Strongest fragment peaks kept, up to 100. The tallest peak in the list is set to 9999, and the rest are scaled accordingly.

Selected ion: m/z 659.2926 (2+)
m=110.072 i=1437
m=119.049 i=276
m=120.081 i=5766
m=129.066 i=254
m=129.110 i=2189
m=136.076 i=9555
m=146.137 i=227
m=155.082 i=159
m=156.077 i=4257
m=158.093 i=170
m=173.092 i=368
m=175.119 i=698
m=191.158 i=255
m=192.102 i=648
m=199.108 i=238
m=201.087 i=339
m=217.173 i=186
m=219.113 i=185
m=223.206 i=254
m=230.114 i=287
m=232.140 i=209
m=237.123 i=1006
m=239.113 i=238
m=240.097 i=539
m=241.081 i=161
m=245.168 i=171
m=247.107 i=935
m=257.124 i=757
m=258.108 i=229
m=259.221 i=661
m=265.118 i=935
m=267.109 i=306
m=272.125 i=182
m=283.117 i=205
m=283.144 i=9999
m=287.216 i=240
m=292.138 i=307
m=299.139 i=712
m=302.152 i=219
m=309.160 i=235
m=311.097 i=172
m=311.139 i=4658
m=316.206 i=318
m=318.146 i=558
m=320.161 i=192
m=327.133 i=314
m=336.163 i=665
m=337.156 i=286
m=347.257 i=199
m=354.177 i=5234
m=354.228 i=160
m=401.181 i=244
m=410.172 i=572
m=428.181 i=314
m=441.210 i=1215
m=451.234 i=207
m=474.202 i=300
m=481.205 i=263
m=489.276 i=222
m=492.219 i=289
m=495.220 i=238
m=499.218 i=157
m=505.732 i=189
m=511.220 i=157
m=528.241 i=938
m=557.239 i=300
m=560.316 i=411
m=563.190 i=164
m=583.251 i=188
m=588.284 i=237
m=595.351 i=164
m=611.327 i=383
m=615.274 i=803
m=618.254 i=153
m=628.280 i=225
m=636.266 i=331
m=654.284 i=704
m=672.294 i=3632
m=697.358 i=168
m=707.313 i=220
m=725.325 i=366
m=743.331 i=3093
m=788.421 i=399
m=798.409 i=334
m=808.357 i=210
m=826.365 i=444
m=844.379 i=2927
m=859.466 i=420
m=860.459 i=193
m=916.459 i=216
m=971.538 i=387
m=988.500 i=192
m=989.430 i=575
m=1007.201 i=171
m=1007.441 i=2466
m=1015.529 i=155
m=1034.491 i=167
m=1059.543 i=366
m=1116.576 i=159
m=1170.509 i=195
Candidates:
  FYYTAGSSSPTH, probability 0.99
Mods: none | Molecular formula: C60H80N14O20 | Monoisotopic mass: 1316.5673 Da | Mass error: +2.5 ppm | Backbone bonds with an ion: 11 of 11 | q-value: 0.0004 | From protein: Claudin-11 (CLDN11, O75508) | Position in protein: 190-201 | Species: Homo sapiens | Peptide ends: one end was not made by the enzyme | Residues the ladder does not order: none
What each peak is: y1 +H at 156.077, y2 +T at 257.124, y3 +P at 354.177, y4 +S at 441.210, y5 +S at 528.241, y6 +S at 615.274, y7 +G at 672.294, y8 +A at 743.331, y9 +T at 844.379, y10 +Y at 1007.441, y11 +Y at 1170.509, b2 +FY at 311.139, b3 +Y at 474.202, y2-18 at 239.113, y3-18 at 336.163, y6-18^2 at 299.139, y7-18 at 654.284, y8-18 at 725.325, y9-18 at 826.365, y10-18 at 989.430, y10-18^2 at 495.220, b4-18 at 557.239, b5-18 at 628.280, a2 at 283.144, internal-AG at 129.066, internal-TA-18 at 155.082, internal-TA at 173.092, internal-PT at 199.108, internal-TAG at 230.114, internal-YT-28 at 237.123, internal-YT-18 at 247.107, internal-YT at 265.118, internal-SSP at 272.125, internal-YY at 327.133, internal-YYT-18 at 410.172, internal-YYT at 428.181, internal-YYTA at 499.218, immonium H at 110.072, immonium F at 120.081, immonium Y at 136.076

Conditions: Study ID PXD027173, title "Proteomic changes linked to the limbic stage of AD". Species of origin: Homo sapiens. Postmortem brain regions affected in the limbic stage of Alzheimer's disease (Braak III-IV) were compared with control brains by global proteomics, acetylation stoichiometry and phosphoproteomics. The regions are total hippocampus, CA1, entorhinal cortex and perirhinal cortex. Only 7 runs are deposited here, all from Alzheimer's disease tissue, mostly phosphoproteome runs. The sample: material: brain tissue, entorhinal cortex; clinical group: Alzheimer's disease (Braak stage III-IV); extract: NAS-d3 chemical acetylation, unenriched peptides (global proteome and acetylome). Proteolysis: trypsin. Spectra were acquired by HCD fragmentation; the instrument was Q Exactive HF.